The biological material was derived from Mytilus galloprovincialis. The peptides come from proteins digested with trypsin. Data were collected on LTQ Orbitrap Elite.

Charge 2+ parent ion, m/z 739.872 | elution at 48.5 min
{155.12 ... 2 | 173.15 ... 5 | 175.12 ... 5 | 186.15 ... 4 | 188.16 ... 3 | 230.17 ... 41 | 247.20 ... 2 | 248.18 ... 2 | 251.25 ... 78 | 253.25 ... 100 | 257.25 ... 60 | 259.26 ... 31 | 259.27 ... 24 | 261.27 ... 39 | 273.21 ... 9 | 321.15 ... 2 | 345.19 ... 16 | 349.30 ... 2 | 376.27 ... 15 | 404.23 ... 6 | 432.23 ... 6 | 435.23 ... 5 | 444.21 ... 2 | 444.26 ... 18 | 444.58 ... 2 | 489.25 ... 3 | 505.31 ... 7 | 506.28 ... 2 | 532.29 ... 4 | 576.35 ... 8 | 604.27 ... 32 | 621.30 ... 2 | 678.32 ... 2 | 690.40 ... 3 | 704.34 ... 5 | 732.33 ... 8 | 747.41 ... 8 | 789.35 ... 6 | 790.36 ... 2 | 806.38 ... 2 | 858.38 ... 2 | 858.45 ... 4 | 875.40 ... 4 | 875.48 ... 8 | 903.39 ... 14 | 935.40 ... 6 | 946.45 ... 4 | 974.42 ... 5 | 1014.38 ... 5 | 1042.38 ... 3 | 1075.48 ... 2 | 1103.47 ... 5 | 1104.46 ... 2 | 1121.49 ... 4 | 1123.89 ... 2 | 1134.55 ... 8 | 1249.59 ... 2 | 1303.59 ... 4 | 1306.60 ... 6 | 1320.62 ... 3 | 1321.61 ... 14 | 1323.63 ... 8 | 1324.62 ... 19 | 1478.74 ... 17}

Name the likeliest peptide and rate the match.
(tmt)-DSGDQGNAEK(tmt) [99%]

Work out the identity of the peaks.
230.17 intact tag | 345.19 b1 | 376.27 y1 | 404.23 a2 | 432.23 b2 | 489.25 b3 | 505.31 y2 | 576.35 y3 | 604.27 b4 | 690.40 y4 | 704.34 a5 | 732.33 b5 | 747.41 y5 | 789.35 b6 | 858.45 y6-NH3 | 875.40 a7 | 875.48 y6 | 903.39 b7 | 974.42 b8 | 1103.47 b9 | 1134.55 y9 | 1478.74 prec

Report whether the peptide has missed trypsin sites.
Zero missed sites.